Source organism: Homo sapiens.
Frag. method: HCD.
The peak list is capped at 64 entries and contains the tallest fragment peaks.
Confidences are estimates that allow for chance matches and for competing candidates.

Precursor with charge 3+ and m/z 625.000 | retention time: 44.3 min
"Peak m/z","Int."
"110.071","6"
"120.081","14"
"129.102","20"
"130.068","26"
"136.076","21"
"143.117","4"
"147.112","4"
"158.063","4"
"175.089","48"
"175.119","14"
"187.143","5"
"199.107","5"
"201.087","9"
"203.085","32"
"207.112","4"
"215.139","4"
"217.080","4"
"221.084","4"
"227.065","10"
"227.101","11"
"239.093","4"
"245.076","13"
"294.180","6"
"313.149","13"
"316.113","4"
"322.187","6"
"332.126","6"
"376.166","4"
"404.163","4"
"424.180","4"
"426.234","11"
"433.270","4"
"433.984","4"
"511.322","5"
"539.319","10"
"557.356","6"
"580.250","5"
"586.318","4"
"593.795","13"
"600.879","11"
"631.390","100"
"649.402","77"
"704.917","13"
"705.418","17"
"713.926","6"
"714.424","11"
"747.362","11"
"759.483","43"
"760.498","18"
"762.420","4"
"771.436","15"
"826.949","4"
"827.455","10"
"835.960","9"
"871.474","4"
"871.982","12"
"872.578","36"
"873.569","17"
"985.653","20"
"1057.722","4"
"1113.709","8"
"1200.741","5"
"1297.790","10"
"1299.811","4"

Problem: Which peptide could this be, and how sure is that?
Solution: MAEDEPSGALLKPLVFR [0.99]

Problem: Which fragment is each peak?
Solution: 120.081 imm F | 175.089 a2+ | 175.119 y1+ | 199.107 internal EP-CO | 201.087 internal AE | 203.085 b2+ | 217.080 internal ED-CO | 227.065 internal ED-H2O | 227.101 internal EP | 245.076 internal ED | 313.149 internal PSGA | 316.113 internal AED | 322.187 y2+ | 332.126 b3+ | 426.234 internal PSGAL | 539.319 internal PSGALL | 557.356 y10++ | 600.879 y11++ | 631.390 y5+ | 649.402 y12++ | 704.917 y13-H2O++ | 705.418 y13-NH3++ | 713.926 y13++ | 759.483 y6+ | 762.420 y14-H2O++ | 771.436 y14++ | 826.949 y15-H2O++ | 827.455 y15-NH3++ | 835.960 y15++ | 871.474 y16++ | 872.578 y7+ | 985.653 y8+ | 1113.709 y10+ | 1200.741 y11+ | 1297.790 y12+

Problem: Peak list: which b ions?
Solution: b2 and b3.

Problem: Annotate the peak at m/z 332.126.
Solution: The annotation at m/z 332.126 is b3+, which stands for the first 3 residues (MAE), charge 1+.

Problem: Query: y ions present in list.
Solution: y1, y2, y5, y6, y7, y8, y10, y11, y12, y13, y14, y15 and y16.